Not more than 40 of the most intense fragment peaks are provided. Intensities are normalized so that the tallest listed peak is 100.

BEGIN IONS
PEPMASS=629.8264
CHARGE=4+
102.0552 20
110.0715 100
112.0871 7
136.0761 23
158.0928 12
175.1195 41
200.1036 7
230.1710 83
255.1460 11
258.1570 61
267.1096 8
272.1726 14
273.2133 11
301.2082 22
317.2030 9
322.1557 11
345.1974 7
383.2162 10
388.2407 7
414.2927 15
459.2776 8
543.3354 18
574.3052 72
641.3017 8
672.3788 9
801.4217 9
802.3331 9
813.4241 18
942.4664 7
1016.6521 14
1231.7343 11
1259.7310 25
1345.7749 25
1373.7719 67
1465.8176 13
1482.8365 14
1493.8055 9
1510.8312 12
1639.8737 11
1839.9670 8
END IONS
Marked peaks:
* 175.12 = y1 +R
* 322.16 = y2 +M[Oxidation]
* 301.21 = b1 +[TMT6plex]-A
* 414.29 = b2 +L
* 543.34 = b3 +E
* 672.38 = b4 +E
* 801.42 = b5 +E
* 1259.73 = b7 +TK[TMT6plex]
* 1373.77 = b8 +N
* 1510.83 = b9 +H
* 1639.87 = b10 +E
* 158.09 = y1-NH3
* 258.16 = y2-CH4SO
* 813.42 = y7-CH4SO
* 942.47 = y8-CH4SO
* 1493.81 = b9-NH3
* 273.21 = a1
* 1231.73 = a7
* 1345.77 = a8
* 1482.84 = a9
* 200.10 = AQ internal
* 267.11 = HE internal
* 102.06 = E immonium
* 110.07 = H immonium
* 112.09 = R-NH3 immonium
* 230.17 = whole tag
Ranking:
1. [TMT6plex]-ALEEETK[TMT6plex]NHEAQIQDM[Oxidation]R | 99%
Modifications: a TMT 6/10/11-plex tag on the N-terminus, a TMT 6/10/11-plex tag on K7 and oxidation on M16; Error: +0.9 ppm; Matched intensity: 75%; Bond coverage: 11 of 16; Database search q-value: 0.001; Taxon: Homo sapiens; Observed mass: 2515.276 Da; Residues whose order the peaks leave open: T6-K7, A11-D15

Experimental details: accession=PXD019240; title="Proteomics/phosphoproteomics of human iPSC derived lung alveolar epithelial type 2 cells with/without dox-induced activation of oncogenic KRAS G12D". The sample comes from Homo sapiens. Recorded for this sample: strain: iPSC line with NKX2-1 GFP and SFTPC tdTomato reporters; material: iPSC-derived alveolar epithelial type 2 cells; genotype: doxycycline-inducible KRAS G12D in AAVS1; extract: whole proteome; tmt mix: doxycycline vs vehicle. Digest: trypsin. MS instrument: Q Exactive HF-X. Note that fragments of known charge are reported as if singly charged.